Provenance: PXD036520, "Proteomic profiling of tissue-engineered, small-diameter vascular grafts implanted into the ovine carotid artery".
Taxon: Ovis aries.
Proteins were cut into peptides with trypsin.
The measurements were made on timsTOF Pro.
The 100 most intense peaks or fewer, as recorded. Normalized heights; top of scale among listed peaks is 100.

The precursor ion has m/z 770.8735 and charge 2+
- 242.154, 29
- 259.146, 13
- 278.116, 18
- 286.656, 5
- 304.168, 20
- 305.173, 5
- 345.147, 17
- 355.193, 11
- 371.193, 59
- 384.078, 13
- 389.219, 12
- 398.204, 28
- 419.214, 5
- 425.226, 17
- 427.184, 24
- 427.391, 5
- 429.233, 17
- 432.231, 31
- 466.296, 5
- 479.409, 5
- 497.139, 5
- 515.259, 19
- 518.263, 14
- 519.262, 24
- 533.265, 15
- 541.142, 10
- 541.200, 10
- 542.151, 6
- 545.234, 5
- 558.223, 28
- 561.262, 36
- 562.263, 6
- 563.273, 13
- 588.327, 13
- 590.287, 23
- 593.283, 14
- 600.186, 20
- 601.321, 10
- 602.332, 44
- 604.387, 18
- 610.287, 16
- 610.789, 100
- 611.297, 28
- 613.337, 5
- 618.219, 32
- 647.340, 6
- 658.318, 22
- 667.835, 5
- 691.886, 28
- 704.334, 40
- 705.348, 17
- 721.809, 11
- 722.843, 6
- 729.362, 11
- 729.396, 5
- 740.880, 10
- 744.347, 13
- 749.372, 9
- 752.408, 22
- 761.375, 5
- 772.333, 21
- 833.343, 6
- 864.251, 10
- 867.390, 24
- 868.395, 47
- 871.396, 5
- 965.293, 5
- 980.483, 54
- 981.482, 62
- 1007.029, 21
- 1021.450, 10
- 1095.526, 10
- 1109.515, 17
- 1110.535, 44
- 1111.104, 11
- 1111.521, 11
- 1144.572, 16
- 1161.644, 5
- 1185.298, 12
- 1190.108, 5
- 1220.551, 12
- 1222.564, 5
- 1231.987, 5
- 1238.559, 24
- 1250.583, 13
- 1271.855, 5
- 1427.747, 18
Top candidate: [Carbamyl]-FLQEIYNSNNQK (prob. 90%)
Modifications: carbamylation on the N-terminus
Theoretical neutral mass: 1539.7318 Da
Cleavages seen: 7 of 11
Assignments:
304.168 → b2
305.173 → b2 isotope
371.193 → internal LQE
389.219 → y3
432.231 → b3
561.262 → b4
562.263 → b4 isotope
590.287 → y5
610.287 → y10-H2O 2+
610.789 → y10-NH3 2+
611.297 → y10-NH3 2+ isotope
704.334 → y6
867.390 → y7
980.483 → y8
981.482 → y8 isotope
1021.450 → b8-NH3
1109.515 → y9
1220.551 → y10-NH3